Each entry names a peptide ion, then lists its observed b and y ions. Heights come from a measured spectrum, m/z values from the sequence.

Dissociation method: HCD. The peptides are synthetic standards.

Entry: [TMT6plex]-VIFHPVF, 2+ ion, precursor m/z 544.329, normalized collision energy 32
pico 166.0863 intens. 1 y1
pico 265.1547 intens. 10 y2
pico 329.2386 intens. 10 b1
pico 362.2074 intens. 54 y3
pico 363.7286 intens. 100 b4²⁺
pico 412.2550 intens. 22 b5²⁺
pico 442.3227 intens. 21 b2
pico 461.7892 intens. 40 b6²⁺
pico 499.2664 intens. 1 y4
pico 589.3911 intens. 84 b3
pico 726.4500 intens. 87 b4

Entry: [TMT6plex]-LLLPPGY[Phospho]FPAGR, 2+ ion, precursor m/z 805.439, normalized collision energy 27
pico 175.1190 intens. 3 y1
pico 232.1404 intens. 7 y2
pico 343.2543 intens. 14 b1
pico 400.2303 intens. 3 y4
pico 456.3383 intens. 28 b2
pico 521.2313 intens. 3 y9²⁺
pico 547.2987 intens. 1 y5
pico 569.4224 intens. 100 b3
pico 666.4752 intens. 2 b4
pico 847.3499 intens. 4 y7
pico 944.4026 intens. 4 y8
pico 1041.4553 intens. 64 y9
pico 1063.5791 intens. 1 b7
pico 1154.5394 intens. 9 y10
pico 1210.6475 intens. 2 b8
pico 1267.6235 intens. 5 y11
pico 1378.7373 intens. 2 b10
pico 1435.7588 intens. 1 b11

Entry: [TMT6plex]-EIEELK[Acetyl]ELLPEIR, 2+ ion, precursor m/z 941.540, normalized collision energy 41
pico 175.1190 intens. 69 y1
pico 288.2030 intens. 100 y2
pico 359.2128 intens. 94 b1
pico 472.2969 intens. 35 b2
pico 514.2984 intens. 58 y4
pico 601.3395 intens. 42 b3
pico 627.3824 intens. 16 y5
pico 730.3821 intens. 75 b4
pico 740.4665 intens. 31 y6
pico 843.4661 intens. 44 b5
pico 1013.5717 intens. 42 b6
pico 1039.6146 intens. 17 y8
pico 1142.6143 intens. 54 b7
pico 1152.6987 intens. 23 y9
pico 1523.8679 intens. 14 y12

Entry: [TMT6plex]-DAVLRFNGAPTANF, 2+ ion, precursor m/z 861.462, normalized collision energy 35
pico 166.0863 intens. 19 y1
pico 280.1292 intens. 19 y2
pico 345.1971 intens. 83 b1
pico 351.1663 intens. 9 y3
pico 416.2343 intens. 40 b2
pico 515.3027 intens. 52 b3
pico 523.3032 intens. 15 b7²⁺
pico 549.2667 intens. 52 y5
pico 551.8140 intens. 18 b8²⁺
pico 587.3325 intens. 59 b9²⁺
pico 628.3867 intens. 34 b4
pico 635.8589 intens. 36 b10²⁺
pico 686.3828 intens. 86 b11²⁺
pico 721.9013 intens. 53 b12²⁺
pico 778.9228 intens. 100 b13²⁺
pico 784.4879 intens. 8 b5
pico 1045.5992 intens. 5 b7
pico 1094.5377 intens. 7 y10
pico 1102.6206 intens. 16 b8
pico 1173.6577 intens. 44 b9
pico 1207.6218 intens. 10 y11
pico 1306.6902 intens. 12 y12
pico 1371.7582 intens. 9 b11
pico 1377.7274 intens. 31 y13
pico 1442.7953 intens. 7 b12

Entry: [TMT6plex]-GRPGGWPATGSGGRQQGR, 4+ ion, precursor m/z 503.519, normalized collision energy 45
pico 175.1190 intens. 79 y1
pico 222.1500 intens. 13 b2²⁺
pico 232.1404 intens. 20 y2
pico 287.1917 intens. 10 b1
pico 327.6979 intens. 17 b5²⁺
pico 351.1937 intens. 4 y6²⁺
pico 360.1990 intens. 19 y3
pico 379.7044 intens. 4 y7²⁺
pico 420.7375 intens. 100 b6²⁺
pico 451.7312 intens. 9 y9²⁺
pico 453.2289 intens. 10 y13³⁺
pico 469.2639 intens. 27 b7²⁺
pico 488.2576 intens. 25 y4
pico 502.2550 intens. 26 y10²⁺
pico 504.7825 intens. 33 b8²⁺
pico 537.7736 intens. 38 y11²⁺
pico 555.3063 intens. 7 b9²⁺
pico 583.8170 intens. 13 b10²⁺
pico 586.3000 intens. 55 y12²⁺
pico 612.9854 intens. 5 b17³⁺
pico 627.3331 intens. 14 b11²⁺
pico 684.3545 intens. 27 b13²⁺
pico 736.3611 intens. 9 y15²⁺
pico 784.8875 intens. 11 y16²⁺
pico 840.4678 intens. 5 b6
pico 1171.5927 intens. 4 y12

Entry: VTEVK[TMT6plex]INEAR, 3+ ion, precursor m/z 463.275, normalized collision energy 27
pico 175.1190 intens. 11 y1
pico 201.1234 intens. 20 b2
pico 246.1561 intens. 9 y2
pico 330.1660 intens. 5 b3
pico 375.1987 intens. 6 y3
pico 393.7498 intens. 3 b5²⁺
pico 480.2954 intens. 40 y6²⁺
pico 489.2416 intens. 21 y4
pico 529.8296 intens. 39 y7²⁺
pico 594.3509 intens. 100 y8²⁺
pico 602.3256 intens. 19 y5
pico 644.8748 intens. 80 y9²⁺

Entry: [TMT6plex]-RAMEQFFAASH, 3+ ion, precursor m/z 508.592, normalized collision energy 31
pico 156.0768 intens. 100 y1
pico 243.1088 intens. 23 y2
pico 314.1459 intens. 5 y3
pico 359.1994 intens. 8 b4²⁺
pico 385.1830 intens. 5 y4
pico 423.2287 intens. 10 b5²⁺
pico 496.7629 intens. 24 b6²⁺
pico 532.2514 intens. 4 y5
pico 570.2971 intens. 40 b7²⁺
pico 605.8157 intens. 68 b8²⁺
pico 641.3342 intens. 53 b9²⁺
pico 679.3198 intens. 2 y6
pico 684.8502 intens. 31 b10²⁺
pico 717.3915 intens. 1 b4
pico 845.4501 intens. 2 b5
pico 992.5185 intens. 3 b6
pico 1210.6240 intens. 1 b8

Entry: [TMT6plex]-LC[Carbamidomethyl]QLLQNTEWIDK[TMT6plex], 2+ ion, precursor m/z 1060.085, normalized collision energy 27
pico 343.2543 intens. 20 b1
pico 376.2757 intens. 100 y1
pico 491.3027 intens. 31 y2
pico 503.2849 intens. 11 b2
pico 604.3867 intens. 15 y3
pico 631.3435 intens. 18 b3
pico 744.4276 intens. 25 b4
pico 790.4661 intens. 21 y4
pico 857.5116 intens. 27 b5
pico 888.9612 intens. 3 y12²⁺
pico 919.5087 intens. 8 y5
pico 985.5702 intens. 17 b6
pico 1020.5563 intens. 9 y6
pico 1099.6132 intens. 8 b7
pico 1134.5992 intens. 15 y7
pico 1200.6608 intens. 4 b8
pico 1262.6578 intens. 13 y8
pico 1329.7034 intens. 10 b9
pico 1375.7419 intens. 10 y9
pico 1488.8259 intens. 3 y10
pico 1515.7827 intens. 4 b10
pico 1616.8845 intens. 2 y11
pico 1628.8668 intens. 4 b11
pico 1743.8937 intens. 13 b12
pico 1776.9152 intens. 4 y12

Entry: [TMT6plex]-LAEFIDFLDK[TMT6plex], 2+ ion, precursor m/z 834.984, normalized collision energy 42
pico 343.2543 intens. 72 b1
pico 376.2757 intens. 100 y1
pico 414.2914 intens. 43 b2
pico 491.3027 intens. 20 y2
pico 543.3340 intens. 65 b3
pico 604.3867 intens. 11 y3
pico 690.4024 intens. 31 b4
pico 751.4551 intens. 20 y4
pico 803.4865 intens. 8 b5
pico 866.4821 intens. 10 y5
pico 918.5134 intens. 33 b6
pico 979.5662 intens. 4 y6
pico 1065.5818 intens. 6 b7
pico 1126.6345 intens. 3 y7
pico 1178.6659 intens. 2 b8
pico 1255.6771 intens. 2 y8
pico 1293.6929 intens. 4 b9
pico 1326.7142 intens. 3 y9

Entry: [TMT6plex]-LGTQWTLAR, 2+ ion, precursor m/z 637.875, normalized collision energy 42
pico 175.1190 intens. 100 y1
pico 246.1561 intens. 14 y2
pico 343.2543 intens. 26 b1
pico 359.2401 intens. 8 y3
pico 400.2757 intens. 14 b2
pico 460.2878 intens. 8 y4
pico 501.3234 intens. 22 b3
pico 629.3820 intens. 57 b4
pico 646.3671 intens. 7 y5
pico 774.4257 intens. 4 y6
pico 815.4613 intens. 14 b5
pico 875.4734 intens. 4 y7
pico 916.5090 intens. 15 b6
pico 932.4948 intens. 16 y8
pico 1029.5930 intens. 3 b7

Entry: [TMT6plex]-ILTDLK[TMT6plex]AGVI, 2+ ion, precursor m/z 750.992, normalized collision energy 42
pico 132.1019 intens. 2 y1
pico 231.1703 intens. 12 y2
pico 343.2543 intens. 100 b1
pico 456.3383 intens. 15 b2
pico 557.3860 intens. 6 b3
pico 571.8811 intens. 15 b6²⁺
pico 607.3997 intens. 7 b7²⁺
pico 635.9104 intens. 12 b8²⁺
pico 672.4130 intens. 35 b4
pico 685.4446 intens. 2 b9²⁺
pico 716.4868 intens. 9 y5
pico 785.4970 intens. 7 b5
pico 829.5709 intens. 11 y6
pico 944.5978 intens. 3 y7
pico 1045.6455 intens. 5 y8
pico 1158.7295 intens. 6 y9